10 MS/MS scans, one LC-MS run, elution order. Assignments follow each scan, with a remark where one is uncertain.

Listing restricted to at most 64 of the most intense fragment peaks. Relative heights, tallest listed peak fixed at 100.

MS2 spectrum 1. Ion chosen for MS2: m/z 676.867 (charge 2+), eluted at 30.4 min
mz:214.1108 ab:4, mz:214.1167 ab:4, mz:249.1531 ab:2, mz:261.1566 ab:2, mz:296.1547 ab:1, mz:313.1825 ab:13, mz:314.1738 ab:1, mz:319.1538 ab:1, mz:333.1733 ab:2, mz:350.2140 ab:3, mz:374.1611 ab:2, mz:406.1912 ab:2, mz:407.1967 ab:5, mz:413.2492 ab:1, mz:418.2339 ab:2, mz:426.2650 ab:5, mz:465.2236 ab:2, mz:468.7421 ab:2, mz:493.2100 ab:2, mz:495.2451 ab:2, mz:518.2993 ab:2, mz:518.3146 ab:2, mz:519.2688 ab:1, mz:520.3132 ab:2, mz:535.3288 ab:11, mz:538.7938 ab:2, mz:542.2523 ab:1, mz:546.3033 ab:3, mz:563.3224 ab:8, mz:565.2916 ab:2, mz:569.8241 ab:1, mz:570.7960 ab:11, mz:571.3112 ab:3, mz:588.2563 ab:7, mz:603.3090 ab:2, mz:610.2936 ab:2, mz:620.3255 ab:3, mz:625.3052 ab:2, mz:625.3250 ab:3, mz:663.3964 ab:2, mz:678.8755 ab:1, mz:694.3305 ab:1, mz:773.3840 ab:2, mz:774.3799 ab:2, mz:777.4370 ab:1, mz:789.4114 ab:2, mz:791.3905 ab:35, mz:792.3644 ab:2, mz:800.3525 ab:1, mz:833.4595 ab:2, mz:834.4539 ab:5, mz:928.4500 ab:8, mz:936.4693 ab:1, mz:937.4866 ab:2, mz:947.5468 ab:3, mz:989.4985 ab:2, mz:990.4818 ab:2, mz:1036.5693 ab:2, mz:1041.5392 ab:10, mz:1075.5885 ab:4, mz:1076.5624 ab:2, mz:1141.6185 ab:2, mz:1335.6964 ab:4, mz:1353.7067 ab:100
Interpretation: LYELGNVYRPK picked at isotope +1, very low, 35%
Assigned peaks: 563.3224 = y4+ | 1075.5885 = y9+ | 546.3033 = y4-NH3+ | 789.4114 = b7+ | 406.1912 = b3+ | 833.4595 = y7+ | 249.1531 = a2+ | 603.3090 = b10++ | 519.2688 = b4+

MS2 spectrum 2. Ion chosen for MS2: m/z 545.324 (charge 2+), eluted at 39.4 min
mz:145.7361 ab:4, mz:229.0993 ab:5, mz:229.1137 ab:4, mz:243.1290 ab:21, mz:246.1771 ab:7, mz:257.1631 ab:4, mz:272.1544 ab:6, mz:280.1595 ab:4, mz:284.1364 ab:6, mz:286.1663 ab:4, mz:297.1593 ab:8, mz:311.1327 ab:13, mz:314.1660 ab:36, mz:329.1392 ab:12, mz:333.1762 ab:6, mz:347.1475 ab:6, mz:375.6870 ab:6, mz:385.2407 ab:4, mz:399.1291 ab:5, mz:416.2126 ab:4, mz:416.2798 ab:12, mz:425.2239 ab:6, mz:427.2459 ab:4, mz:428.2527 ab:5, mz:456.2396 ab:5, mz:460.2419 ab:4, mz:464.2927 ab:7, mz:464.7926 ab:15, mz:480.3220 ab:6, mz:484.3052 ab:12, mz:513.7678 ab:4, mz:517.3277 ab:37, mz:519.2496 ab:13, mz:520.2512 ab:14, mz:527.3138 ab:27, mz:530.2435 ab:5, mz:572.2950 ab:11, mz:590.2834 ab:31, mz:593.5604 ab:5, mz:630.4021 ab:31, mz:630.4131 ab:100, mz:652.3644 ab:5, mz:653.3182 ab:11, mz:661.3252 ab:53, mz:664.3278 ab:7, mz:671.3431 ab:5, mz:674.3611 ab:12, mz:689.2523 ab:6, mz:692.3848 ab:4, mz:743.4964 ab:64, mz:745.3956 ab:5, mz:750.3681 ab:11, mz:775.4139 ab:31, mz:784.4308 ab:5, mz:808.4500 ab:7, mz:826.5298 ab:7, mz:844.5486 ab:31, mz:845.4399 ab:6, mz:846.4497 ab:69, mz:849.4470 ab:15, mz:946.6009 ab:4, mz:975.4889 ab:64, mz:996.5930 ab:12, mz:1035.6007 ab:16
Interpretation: GSTTILTAVVK, high, 99%
Assigned peaks: 630.4131 = y6+ | 743.4964 = y7+ | 517.3277 = y5+ | 844.5486 = y8+ | 464.7926 = y9-NH3++ | 416.2798 = y4+ | 674.3611 = b7+ | 329.1392 = b4-H2O+ | 464.2927 = y9-H2O++ | 246.1771 = y2+ | 826.5298 = y8-H2O+ | 272.1544 = internal-TAV | 347.1475 = b4+ | 745.3956 = b8+ | 385.2407 = internal-LTAV | 460.2419 = b5+

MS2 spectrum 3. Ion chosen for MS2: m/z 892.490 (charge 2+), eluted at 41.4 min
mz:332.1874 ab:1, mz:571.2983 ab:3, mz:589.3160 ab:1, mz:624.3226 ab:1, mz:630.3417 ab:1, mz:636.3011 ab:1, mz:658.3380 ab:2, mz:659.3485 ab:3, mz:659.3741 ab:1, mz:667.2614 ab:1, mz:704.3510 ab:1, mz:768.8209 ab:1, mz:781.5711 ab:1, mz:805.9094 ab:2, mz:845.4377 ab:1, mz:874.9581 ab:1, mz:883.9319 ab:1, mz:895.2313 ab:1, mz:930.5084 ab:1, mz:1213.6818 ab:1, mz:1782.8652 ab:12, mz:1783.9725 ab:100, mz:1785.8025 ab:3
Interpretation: AEELKSPVILGVSEGAGK, fairly high, 85%
Assigned peaks: 571.2983 = b5+ | 658.3380 = b6+ | 1213.6818 = y13+ | 630.3417 = a6+ | 332.1874 = y4+ | 704.3510 = y8+ | 930.5084 = y10+

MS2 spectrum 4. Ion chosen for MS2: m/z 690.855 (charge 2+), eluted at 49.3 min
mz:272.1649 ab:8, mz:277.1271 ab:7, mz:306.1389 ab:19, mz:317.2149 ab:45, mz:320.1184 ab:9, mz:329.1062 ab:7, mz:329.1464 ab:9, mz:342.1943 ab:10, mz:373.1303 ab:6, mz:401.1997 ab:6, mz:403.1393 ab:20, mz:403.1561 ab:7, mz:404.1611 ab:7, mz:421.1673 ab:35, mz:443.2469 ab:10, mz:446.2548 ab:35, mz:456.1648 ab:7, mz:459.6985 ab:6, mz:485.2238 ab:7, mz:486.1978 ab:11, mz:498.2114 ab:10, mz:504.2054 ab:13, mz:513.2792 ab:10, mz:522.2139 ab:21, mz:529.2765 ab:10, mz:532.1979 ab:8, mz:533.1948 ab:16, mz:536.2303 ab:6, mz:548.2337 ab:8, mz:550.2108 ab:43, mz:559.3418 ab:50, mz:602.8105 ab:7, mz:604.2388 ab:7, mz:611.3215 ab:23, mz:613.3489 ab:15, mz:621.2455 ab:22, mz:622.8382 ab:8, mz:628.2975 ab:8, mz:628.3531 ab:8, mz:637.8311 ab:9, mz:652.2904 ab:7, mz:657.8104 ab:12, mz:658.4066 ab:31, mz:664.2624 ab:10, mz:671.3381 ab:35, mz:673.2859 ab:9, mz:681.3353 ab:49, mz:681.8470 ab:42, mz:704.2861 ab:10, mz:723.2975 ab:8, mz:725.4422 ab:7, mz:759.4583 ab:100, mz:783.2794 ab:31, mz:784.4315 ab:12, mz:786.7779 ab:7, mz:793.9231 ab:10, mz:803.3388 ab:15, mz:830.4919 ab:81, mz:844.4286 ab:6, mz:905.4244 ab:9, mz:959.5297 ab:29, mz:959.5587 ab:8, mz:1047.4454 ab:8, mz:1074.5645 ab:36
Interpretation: TGFDEATVIEVAK picked at isotope +1, high, 99%
Assigned peaks: 759.4583 = y7+ | 830.4919 = y8+ | 559.3418 = y5+ | 681.3353 = precursor-H2O++ | 317.2149 = y3+ | 550.2108 = b5+ | 681.8470 = precursor-NH3++ | 1074.5645 = y10+ | 421.1673 = b4+ | 446.2548 = y4+ | 658.4066 = y6+ | 959.5297 = y9+ | 611.3215 = y11++ | 621.2455 = b6+ | 522.2139 = a5+ | 306.1389 = b3+ | 803.3388 = b8-H2O+ | 529.2765 = y10-NH3++ | 443.2469 = internal-TVIE | 704.2861 = b7-H2O+ | 320.1184 = internal-GFD | 532.1979 = b5-H2O+ | 602.8105 = y11-NH3++ | 403.1561 = b4-H2O+ | 401.1997 = internal-EATV

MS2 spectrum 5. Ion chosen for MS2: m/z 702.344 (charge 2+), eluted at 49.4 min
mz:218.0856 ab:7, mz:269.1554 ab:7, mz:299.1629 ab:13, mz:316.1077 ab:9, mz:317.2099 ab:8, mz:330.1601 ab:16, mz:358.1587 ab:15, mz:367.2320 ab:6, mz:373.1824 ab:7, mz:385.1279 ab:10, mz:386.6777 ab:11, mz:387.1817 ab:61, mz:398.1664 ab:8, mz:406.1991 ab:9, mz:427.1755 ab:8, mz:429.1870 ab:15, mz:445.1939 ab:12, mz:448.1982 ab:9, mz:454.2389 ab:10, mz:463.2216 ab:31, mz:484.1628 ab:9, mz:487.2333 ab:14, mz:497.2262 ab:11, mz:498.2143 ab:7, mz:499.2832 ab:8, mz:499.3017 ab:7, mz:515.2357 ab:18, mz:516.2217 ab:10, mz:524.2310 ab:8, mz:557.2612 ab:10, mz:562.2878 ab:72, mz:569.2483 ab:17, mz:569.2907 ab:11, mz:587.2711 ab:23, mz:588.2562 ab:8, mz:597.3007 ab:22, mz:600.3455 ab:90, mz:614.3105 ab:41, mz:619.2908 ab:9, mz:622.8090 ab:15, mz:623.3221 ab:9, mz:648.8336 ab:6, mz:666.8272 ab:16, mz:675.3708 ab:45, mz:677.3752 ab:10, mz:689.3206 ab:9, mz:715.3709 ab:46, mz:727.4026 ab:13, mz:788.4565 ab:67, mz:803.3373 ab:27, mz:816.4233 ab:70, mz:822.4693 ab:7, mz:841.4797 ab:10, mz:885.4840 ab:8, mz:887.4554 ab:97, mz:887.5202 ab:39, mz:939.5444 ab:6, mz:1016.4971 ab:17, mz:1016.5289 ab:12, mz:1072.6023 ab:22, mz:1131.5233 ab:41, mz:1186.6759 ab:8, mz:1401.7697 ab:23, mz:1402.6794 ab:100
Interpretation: ASLDEATDPWGIK picked at isotope +1, high, 99%
Assigned peaks: 1402.6794 = precursor+ | 887.4554 = y8+ | 600.3455 = y5+ | 816.4233 = y7+ | 387.1817 = b4+ | 715.3709 = y6+ | 1131.5233 = y10+ | 803.3373 = b8+ | 587.2711 = b6+ | 569.2483 = b6-H2O+ | 1016.4971 = y9+ | 358.1587 = internal-LDE | 622.8090 = y11++ | 454.2389 = internal-PWGI | 516.2217 = b5+ | 557.2612 = y10-H2O++ | 498.2143 = b5-H2O+

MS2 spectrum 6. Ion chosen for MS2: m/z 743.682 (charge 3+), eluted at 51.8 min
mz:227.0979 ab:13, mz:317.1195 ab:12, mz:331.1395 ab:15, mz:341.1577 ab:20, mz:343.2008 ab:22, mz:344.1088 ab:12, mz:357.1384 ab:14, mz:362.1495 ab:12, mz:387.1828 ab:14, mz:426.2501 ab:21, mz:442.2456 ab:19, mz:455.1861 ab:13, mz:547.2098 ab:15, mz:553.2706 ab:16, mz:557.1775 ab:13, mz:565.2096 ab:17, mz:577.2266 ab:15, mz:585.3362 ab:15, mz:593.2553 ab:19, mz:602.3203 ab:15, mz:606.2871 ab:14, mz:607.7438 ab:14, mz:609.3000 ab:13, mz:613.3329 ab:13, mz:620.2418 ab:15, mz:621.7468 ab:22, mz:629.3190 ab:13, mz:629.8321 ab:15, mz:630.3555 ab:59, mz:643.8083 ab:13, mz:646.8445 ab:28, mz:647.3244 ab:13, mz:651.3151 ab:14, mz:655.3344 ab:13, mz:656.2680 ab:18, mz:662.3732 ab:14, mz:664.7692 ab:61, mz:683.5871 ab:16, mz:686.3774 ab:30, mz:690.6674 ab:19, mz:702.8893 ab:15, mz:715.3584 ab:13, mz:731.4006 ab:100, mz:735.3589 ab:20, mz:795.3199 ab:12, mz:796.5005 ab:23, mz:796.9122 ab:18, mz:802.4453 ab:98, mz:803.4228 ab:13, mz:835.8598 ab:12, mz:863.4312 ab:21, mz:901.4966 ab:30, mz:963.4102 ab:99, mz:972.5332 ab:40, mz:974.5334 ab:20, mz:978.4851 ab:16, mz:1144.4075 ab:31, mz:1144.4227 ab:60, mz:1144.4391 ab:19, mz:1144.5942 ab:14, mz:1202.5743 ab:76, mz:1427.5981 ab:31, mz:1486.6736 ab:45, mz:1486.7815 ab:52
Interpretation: SGETEDSTIADIAVATNAGQIK, carrying a potassium ion in place of a proton (+37.956 Da) at an undetermined site, low, 40%
Assigned peaks: 731.4006 = y7+ | 802.4453 = y8+ | 630.3555 = y6+ | 972.5332 = y10+ | 1144.4075 = b11+ | 1427.5981 = b14+ | 901.4966 = y9+ | 343.2008 = internal-AVAT | 863.4312 = y17++ | 442.2456 = y9-H2O++ | 796.9122 = y16-H2O++ | 978.4851 = y19++ | 357.1384 = b4-H2O+ | 613.3329 = y6-NH3+ | 655.3344 = y13++

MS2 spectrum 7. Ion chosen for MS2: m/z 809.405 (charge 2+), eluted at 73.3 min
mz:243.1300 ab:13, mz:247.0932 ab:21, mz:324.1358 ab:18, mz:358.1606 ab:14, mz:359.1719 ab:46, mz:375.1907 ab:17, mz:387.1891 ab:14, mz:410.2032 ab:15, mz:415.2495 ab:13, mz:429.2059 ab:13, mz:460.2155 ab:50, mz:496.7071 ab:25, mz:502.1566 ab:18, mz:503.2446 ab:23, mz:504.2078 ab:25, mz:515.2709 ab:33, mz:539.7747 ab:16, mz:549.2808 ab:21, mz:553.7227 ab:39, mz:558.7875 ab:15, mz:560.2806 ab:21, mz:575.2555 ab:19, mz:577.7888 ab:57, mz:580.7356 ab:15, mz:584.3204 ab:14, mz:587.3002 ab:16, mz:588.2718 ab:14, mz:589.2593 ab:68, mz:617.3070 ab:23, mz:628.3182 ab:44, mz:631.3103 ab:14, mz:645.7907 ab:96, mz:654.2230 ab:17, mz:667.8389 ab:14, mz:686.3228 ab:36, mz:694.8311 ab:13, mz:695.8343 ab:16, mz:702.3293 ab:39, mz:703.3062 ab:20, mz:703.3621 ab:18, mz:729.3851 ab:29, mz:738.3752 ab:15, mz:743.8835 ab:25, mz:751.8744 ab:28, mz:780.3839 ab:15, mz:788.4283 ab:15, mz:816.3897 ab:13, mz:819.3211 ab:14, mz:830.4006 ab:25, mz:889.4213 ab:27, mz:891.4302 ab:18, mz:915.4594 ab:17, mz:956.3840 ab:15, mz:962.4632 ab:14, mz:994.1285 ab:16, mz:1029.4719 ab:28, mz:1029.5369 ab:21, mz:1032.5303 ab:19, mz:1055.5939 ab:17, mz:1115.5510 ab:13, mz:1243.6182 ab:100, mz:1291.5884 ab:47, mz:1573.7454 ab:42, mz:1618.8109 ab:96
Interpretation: AAVKDMIADISGALEN, low, 45%
Assigned peaks: 1243.6182 = b13+ | 577.7888 = b12-H2O++ | 686.3228 = y7-NH3+ | 729.3851 = b7+ | 889.4213 = y9+ | 503.2446 = y5+ | 549.2808 = b11-H2O++ | 703.3621 = y7+ | 375.1907 = y3+ | 915.4594 = b9+ | 738.3752 = y14++ | 358.1606 = y3-NH3+ | 387.1891 = internal-ADIS | 1115.5510 = y11-H2O+ | 429.2059 = y4-NH3+

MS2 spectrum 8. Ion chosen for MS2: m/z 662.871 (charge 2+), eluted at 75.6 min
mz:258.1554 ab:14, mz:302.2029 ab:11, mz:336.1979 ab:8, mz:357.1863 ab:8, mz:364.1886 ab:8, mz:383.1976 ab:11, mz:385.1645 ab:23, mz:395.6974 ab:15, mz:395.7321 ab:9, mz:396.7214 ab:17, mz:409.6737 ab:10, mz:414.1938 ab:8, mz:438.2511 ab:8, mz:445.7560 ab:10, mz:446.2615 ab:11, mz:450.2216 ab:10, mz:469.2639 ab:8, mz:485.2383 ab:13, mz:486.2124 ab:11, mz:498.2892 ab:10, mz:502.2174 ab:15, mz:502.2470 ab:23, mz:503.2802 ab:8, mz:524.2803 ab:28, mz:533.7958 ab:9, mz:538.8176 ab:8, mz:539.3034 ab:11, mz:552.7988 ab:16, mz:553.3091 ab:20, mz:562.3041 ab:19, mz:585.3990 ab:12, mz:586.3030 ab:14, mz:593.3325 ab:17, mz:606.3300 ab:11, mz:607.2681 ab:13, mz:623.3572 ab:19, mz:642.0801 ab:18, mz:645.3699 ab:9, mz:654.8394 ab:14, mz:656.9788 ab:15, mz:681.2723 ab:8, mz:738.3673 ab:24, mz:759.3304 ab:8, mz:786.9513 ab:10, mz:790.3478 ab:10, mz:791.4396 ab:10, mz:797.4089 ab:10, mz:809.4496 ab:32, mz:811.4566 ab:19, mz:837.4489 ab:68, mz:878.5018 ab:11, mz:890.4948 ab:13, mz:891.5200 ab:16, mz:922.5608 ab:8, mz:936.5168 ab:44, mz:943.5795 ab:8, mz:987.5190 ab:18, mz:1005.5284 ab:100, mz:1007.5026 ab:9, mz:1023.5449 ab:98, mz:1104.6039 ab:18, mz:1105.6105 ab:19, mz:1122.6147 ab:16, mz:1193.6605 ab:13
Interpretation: DVTSVVHVVSVAI, high, 99%
Assigned peaks: 1005.5284 = b10-H2O+ | 1023.5449 = b10+ | 837.4489 = b8+ | 936.5168 = b9+ | 809.4496 = a8+ | 738.3673 = b7+ | 385.1645 = b4-H2O+ | 502.2470 = b5+ | 1105.6105 = b11-H2O+ M+1 | 1104.6039 = b11-H2O+ | 552.7988 = b11-H2O++ | 1122.6147 = b11+ | 1193.6605 = b12+ | 302.2029 = y3+ | 503.2802 = b10-H2O++ | 922.5608 = y9+

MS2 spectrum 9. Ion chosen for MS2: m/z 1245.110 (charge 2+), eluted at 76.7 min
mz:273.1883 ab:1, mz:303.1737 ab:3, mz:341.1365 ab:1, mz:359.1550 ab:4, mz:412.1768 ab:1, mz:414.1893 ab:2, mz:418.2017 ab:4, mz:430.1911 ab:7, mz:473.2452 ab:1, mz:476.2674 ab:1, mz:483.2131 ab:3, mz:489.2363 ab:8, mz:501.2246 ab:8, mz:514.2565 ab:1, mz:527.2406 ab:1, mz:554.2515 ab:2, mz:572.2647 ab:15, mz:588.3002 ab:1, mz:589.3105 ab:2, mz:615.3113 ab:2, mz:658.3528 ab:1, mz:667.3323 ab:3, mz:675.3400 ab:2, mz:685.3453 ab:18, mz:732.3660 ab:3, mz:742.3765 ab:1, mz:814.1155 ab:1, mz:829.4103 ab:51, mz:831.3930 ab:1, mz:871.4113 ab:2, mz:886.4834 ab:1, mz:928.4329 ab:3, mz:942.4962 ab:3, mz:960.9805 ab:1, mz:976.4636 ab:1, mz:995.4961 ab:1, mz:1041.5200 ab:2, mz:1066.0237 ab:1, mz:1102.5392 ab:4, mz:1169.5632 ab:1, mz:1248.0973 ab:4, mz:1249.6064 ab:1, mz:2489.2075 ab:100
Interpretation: no reliable match

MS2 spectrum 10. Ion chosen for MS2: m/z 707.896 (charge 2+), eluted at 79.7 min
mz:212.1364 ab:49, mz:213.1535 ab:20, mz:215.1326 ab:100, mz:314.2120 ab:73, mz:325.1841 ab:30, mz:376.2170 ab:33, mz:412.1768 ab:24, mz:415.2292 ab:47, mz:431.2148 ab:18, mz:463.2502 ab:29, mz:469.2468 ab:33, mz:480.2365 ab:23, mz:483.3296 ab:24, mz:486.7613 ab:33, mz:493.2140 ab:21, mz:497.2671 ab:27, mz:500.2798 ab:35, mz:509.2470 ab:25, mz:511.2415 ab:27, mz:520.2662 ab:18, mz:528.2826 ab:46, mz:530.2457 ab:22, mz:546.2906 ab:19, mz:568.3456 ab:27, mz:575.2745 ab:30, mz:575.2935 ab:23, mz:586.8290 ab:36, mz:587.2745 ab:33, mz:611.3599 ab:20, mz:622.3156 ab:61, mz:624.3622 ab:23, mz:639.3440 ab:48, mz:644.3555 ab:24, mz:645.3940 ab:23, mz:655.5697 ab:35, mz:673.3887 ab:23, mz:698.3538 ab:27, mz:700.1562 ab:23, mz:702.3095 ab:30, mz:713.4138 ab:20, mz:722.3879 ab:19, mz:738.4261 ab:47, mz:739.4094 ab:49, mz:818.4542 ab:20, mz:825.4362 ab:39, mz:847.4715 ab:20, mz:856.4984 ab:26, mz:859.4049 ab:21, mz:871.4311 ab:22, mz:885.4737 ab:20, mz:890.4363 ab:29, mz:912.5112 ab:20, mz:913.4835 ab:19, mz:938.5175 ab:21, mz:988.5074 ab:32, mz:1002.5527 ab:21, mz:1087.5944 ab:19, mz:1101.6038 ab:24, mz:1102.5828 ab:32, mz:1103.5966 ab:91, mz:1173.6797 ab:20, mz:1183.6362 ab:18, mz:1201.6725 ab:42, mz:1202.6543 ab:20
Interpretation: LVYSPLNGSGLVPV, medium, 70%
Assigned peaks: 314.2120 = y3+ | 376.2170 = b3+ | 988.5074 = b10+ | 463.2502 = b4+ | 1101.6038 = b11+ | 673.3887 = b6+ | 645.3940 = a6+ | 1202.6543 = y12+ | 913.4835 = b9-H2O+ | 1183.6362 = b12-NH3+

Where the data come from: Protein cleavage by trypsin.